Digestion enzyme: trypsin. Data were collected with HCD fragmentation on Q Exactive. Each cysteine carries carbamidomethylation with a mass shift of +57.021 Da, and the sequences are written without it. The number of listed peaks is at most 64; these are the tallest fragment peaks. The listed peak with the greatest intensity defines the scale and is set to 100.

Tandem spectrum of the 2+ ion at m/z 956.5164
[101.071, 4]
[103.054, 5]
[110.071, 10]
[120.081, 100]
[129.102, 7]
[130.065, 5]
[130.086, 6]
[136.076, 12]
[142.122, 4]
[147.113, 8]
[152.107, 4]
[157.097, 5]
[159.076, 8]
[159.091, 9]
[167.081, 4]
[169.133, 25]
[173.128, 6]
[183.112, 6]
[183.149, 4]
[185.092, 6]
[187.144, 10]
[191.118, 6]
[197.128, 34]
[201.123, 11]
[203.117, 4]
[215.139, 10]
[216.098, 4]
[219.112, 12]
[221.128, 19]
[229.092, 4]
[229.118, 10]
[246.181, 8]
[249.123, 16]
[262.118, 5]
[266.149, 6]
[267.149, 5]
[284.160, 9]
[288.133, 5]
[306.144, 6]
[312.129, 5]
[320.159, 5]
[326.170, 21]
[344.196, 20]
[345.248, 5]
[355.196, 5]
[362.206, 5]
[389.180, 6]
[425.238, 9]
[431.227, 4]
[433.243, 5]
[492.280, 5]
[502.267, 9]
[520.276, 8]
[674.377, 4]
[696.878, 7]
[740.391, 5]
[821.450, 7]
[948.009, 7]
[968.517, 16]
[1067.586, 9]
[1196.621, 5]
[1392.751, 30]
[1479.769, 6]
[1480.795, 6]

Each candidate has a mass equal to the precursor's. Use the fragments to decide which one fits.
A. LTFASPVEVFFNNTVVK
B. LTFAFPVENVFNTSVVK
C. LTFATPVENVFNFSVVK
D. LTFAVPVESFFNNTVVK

Option: A; peptide: LTFASPVEVFFNNTVVK.

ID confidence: 99%
Peak identities: {"120.08": "Imm-F", "197.13": "b2-H2O", "1392.75": "y12", "326.17": "PVE internal", "344.20": "b3-H2O", "221.13": "TF-CO internal", "249.12": "TF internal", "968.52": "y8", "219.11": "FA internal", "201.12": "TV internal", "215.14": "b2", "229.12": "VE internal", "187.14": "a2", "1067.59": "y9", "502.27": "b5-H2O", "425.24": "PVEV internal", "284.16": "SPV internal", "520.28": "b5", "147.11": "y1", "159.08": "AS internal", "246.18": "y2", "129.10": "y1-H2O", "696.88": "y12++", "821.45": "y7", "191.12": "FA-CO internal", "185.09": "SP internal", "266.15": "SPV-H2O internal", "1479.77": "y13", "173.13": "TV-CO internal", "183.11": "TV-H2O internal", "306.14": "FAS internal", "130.09": "y1-NH3", "288.13": "FAS-H2O internal", "320.16": "TFA internal", "1196.62": "y10", "433.24": "b4", "355.20": "ASPV internal", "157.10": "SP-CO internal", "262.12": "FN internal", "362.21": "b3", "492.28": "a5", "345.25": "y3", "740.39": "y13++", "674.38": "y6", "229.09": "NN internal", "167.08": "SP-H2O internal", "216.10": "NT internal"}